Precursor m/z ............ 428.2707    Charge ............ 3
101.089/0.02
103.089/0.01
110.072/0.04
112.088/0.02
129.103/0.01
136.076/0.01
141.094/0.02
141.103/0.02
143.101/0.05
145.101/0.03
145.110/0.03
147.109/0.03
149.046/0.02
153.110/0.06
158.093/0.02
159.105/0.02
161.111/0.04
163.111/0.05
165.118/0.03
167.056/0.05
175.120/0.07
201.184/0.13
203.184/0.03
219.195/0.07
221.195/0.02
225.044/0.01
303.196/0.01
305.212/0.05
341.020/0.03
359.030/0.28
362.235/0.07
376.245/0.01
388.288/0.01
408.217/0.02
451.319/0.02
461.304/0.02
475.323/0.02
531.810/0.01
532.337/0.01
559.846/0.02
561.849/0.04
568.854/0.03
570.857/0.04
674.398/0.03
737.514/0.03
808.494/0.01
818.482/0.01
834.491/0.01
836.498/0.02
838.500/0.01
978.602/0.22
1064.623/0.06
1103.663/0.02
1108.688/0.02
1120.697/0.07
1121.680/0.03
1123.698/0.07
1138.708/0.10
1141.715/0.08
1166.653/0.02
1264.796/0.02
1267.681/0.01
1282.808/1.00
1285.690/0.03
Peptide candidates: {"(+304.21)-GLGGSK(+304.21)R": 0.45}
Neutral mass: 1281.790 Da
Annotated peaks: 1282.808 [p], 362.235 [b1], 175.120 [y1], 305.212 [tag ion], 112.088 [imm R-NH3], 475.323 [b2], 158.093 [y1-NH3], 1108.688 [b6], 376.245 [y4²⁺], 532.337 [b3], 808.494 [y5]

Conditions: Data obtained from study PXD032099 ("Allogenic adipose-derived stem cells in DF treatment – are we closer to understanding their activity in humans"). The biological material was derived from Homo sapiens. enzyme=trypsin. Measurements were performed with Q Exactive as the instrument. Multiply charged fragments may be listed at their singly charged m/z, since the data were charge-deconvoluted.